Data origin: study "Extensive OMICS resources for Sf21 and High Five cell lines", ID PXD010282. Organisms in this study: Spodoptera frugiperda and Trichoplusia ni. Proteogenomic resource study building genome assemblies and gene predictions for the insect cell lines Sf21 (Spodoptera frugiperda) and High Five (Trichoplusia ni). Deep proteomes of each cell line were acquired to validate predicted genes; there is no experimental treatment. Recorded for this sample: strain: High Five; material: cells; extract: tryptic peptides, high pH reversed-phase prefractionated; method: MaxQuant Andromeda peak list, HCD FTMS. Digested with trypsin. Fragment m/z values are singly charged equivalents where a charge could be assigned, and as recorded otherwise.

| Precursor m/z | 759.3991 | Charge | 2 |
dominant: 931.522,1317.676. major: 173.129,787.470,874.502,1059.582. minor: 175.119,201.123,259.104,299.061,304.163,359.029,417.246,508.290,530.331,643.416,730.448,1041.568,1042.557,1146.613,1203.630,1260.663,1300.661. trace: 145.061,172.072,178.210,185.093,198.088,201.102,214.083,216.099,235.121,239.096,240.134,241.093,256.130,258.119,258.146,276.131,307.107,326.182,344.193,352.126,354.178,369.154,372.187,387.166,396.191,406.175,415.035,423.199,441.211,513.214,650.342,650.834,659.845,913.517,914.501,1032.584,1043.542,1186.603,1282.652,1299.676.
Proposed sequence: SIGGGSQGSGSLLLER
Conf.: confident
Competing matches: -
Error: -0.6 ppm
Bond coverage: 14 of 15
From protein: non-specific serine/threonine protein kinase (LOC113507599, A0A7E5WZD4)
Species: Trichoplusia ni
Neutral mass: 1516.784 Da
Residues the ladder does not order: S1-I2
Peak labels: 145.061: int(GS), 172.072: int(GGG), 173.129: a2, 175.119: y1, 198.088: int(SQ-H2O), 201.123: b2, 216.099: int(SQ), 240.134: b3-H2O, 258.146: b3, 259.104: int(GGGS), 304.163: y2, 344.193: a5, 354.178: b5-H2O, 372.187: b5, 417.246: y3, 441.211: b6-H2O, 530.331: y4, 643.416: y5, 650.342: y14-H2O++, 650.834: y14-NH3++, 730.448: y6, 787.470: y7, 874.502: y8, 913.517: y9-H2O, 914.501: y9-NH3, 931.522: y9, 1041.568: y10-H2O, 1042.557: y10-NH3, 1059.582: y10, 1146.613: y11, 1186.603: y12-NH3, 1203.630: y12, 1260.663: y13, 1299.676: y14-H2O, 1300.661: y14-NH3, 1317.676: y14